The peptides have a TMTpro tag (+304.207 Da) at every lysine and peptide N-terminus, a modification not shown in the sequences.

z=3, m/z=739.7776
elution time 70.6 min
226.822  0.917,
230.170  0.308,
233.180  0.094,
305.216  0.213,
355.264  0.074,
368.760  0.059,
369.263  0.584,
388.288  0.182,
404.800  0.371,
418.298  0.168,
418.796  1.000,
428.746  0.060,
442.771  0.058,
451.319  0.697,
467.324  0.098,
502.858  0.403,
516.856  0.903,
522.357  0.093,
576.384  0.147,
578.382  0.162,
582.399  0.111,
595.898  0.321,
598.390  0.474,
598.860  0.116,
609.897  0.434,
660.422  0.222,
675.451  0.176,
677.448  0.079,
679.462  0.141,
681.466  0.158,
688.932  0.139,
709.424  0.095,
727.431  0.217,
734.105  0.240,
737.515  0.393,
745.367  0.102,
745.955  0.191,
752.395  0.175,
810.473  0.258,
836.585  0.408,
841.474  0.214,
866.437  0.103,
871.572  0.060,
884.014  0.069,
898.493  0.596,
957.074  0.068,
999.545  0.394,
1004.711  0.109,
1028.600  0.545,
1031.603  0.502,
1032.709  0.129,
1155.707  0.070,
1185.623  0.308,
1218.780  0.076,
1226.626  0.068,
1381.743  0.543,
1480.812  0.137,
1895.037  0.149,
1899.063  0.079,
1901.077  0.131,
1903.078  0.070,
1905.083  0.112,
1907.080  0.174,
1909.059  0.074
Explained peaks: y1 +K at 451.32 | y2 +F at 598.39 | y3 +E at 727.43 | y4 +N at 841.47 | y5 +G at 898.49 | y6 +T at 999.55 | y7 +W at 1185.62 | y9 +PV at 1381.74 | y10 +V at 1480.81 | b1 +K at 737.52 | b1^2+ at 369.26 | b2 +V at 836.59 | b2^2+ at 418.80 | b3^2+ +P at 467.32 | b4 +V at 1032.71 | b4^2+ at 516.86 | b5 +W at 1218.78 | b5^2+ at 609.90 | b6^2+ +T at 660.42 | b7^2+ +G at 688.93 | b8^2+ +N at 745.96 | b9^2+ +E at 810.47 | b10^2+ +F at 884.01 | y3-H2O at 709.42 | a4 at 1004.71 | precursor-NH3^3+ at 734.11 | tag ion at 305.22
Matches:
#1 KVPVWTGNEFK - 99%
Mods: only the fixed ones
Backbone bonds with an ion: 10 of 10
Species: Bdellovibrio bacteriovorus
Observed mass: 2216.311 Da

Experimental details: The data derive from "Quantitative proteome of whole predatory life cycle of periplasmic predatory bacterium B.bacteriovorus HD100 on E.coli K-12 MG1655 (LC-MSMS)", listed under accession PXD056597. Biological source: Bdellovibrio bacteriovorus HD100. Peptides were produced with trypsin as the protease. MS instrument: Orbitrap Fusion Lumos.